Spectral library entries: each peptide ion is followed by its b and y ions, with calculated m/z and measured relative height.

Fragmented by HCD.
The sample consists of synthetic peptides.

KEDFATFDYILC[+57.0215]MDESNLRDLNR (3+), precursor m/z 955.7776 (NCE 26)
175.119/0.02 y1
258.145/0.01 b2
373.172/0.04 b3
402.246/0.03 y3
494.270/0.01 y8++
520.240/0.02 b4
558.791/0.04 y9++
591.277/0.03 b5
681.825/0.01 y11++
692.325/0.01 b6
761.840/0.01 y12++
818.383/0.03 y13++
839.393/0.01 b7
874.925/0.01 y14++
954.420/0.02 b8
956.456/1.00 y15++
1013.970/0.05 y16++
1087.504/0.05 y17++
1138.028/0.11 y18++
1173.546/0.09 y19++
1232.543/0.01 b20++
1247.080/0.05 y20++
1304.594/0.05 y21++
1369.115/0.05 y22++

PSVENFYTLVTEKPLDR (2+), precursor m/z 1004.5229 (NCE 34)
175.119/0.76 y1
185.092/0.54 b2
284.160/0.33 b3
413.203/0.59 b4
500.283/0.99 y4
527.246/0.23 b5
628.378/0.75 y5
674.314/0.17 b6
757.420/0.23 y6
837.378/0.12 b7
858.468/0.76 y7
957.536/0.64 y8
1070.620/0.53 y9
1171.668/1.00 y10
1334.731/0.97 y11
1481.800/0.32 y12
1595.843/0.25 y13
1724.885/0.18 y14

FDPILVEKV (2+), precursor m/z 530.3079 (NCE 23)
118.086/0.02 y1
246.181/0.03 y2
263.103/0.27 b2
360.155/0.02 b3
375.224/0.03 y3
399.260/1.00 y7++
456.774/0.03 y8++
471.768/0.01 b8++
473.239/0.02 b4
474.292/0.05 y4
586.324/0.03 b5
587.376/0.13 y5
685.392/0.03 b6
700.460/0.03 y6
797.513/0.46 y7
814.435/0.02 b7
912.540/0.04 y8
942.529/0.01 b8

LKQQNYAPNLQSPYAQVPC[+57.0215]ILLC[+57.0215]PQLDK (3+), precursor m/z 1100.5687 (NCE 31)
147.113/0.05 y1
242.186/0.05 b2
262.140/0.03 y2
370.245/0.04 b3
375.224/0.06 y3
600.335/0.73 y5
678.854/0.14 y11++
693.362/0.05 b12++
760.366/0.44 y6
775.410/0.06 b6
792.418/0.03 y13++
823.420/0.04 b14++
846.447/0.30 b7
873.450/0.27 y7
943.500/0.04 b8
972.502/0.03 b17++
986.534/0.20 y8
1057.542/0.08 b9
1099.618/0.14 y9
1170.627/0.09 b10
1227.630/0.03 y21++
1259.649/0.07 y10
1298.685/0.11 b11
1356.701/1.00 y11
1385.717/0.11 b12
1455.770/0.10 y12

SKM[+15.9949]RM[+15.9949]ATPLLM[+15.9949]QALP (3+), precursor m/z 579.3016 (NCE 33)
116.071/1.00 y1
216.134/0.02 b2
229.155/0.14 y2
419.699/0.05 b7++
468.225/0.03 b8++
524.768/0.32 b9++
581.310/0.86 b10++
654.827/0.62 b11++
687.368/0.15 y12++
718.857/0.51 b12++
737.343/0.03 b6
754.375/0.40 b13++
810.917/0.04 b14++
838.391/0.08 b7
1048.528/0.05 b9
1161.612/0.07 b10
1308.647/0.02 b11

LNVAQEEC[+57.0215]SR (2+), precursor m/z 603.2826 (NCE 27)
175.119/0.27 y1
228.134/1.00 b2
327.203/0.36 b3
398.240/0.08 b4
489.719/0.10 y8++
551.224/0.22 y4
680.267/0.30 y5
808.325/0.43 y6
879.362/0.78 y7
978.431/0.35 y8

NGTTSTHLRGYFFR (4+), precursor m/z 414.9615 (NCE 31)
172.072/0.04 b2
175.119/0.67 y1
322.187/0.25 y2
365.866/0.55 y8+++
399.549/0.23 y9+++
406.698/0.09 b8++
423.224/0.22 y6++
428.560/0.68 y10+++
462.242/0.38 y11+++
469.256/0.12 y3
479.767/0.76 y7++
548.296/1.00 y8++
598.820/0.57 y9++
642.336/0.95 y10++
689.341/0.13 y5
692.860/0.51 y11++

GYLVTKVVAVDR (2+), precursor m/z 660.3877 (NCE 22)
175.119/0.29 y1
221.092/0.19 b2
290.146/0.08 y2
334.176/0.78 b3
389.214/0.09 y3
433.245/0.31 b4
444.269/0.17 y8++
460.251/0.20 y4
493.803/0.36 y9++
534.292/0.21 b5
550.345/0.50 y10++
559.320/0.32 y5
631.877/0.06 y11++
658.388/0.76 y6
662.387/0.10 b6
761.456/0.23 b7
786.483/0.39 y7
860.524/0.10 b8
887.531/1.00 y8
931.561/0.05 b9
986.599/0.33 y9
1030.630/0.05 b10
1099.683/0.06 y10
1145.656/0.18 b11

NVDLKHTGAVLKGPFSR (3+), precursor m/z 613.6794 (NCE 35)
175.119/0.20 y1
214.119/0.27 b2
253.640/0.03 y4++
262.151/0.03 y2
282.150/0.01 y5++
329.146/0.18 b3
346.198/0.13 y6++
402.740/0.05 y7++
409.219/0.02 y3
433.230/0.02 b8++
442.230/0.02 b4
452.274/0.02 y8++
468.749/0.06 b9++
487.793/0.01 y9++
506.272/0.23 y4
516.303/0.02 y10++
518.283/0.03 b10++
563.294/1.00 y5
566.827/0.07 y11++
570.325/0.02 b5
574.825/0.01 b11++
635.357/0.35 y12++
667.383/0.02 b13++
691.389/0.55 y6
699.404/0.09 y13++
755.946/0.06 y14++
804.473/0.32 y7
808.431/0.02 b7
813.460/0.15 y15++
862.994/0.01 y16++
865.453/0.01 b8
903.541/0.07 y8
936.490/0.07 b9
974.578/0.03 y9
1031.600/0.15 y10
1035.558/0.05 b10
1132.647/0.15 y11
1148.642/0.03 b11
1269.706/0.06 y12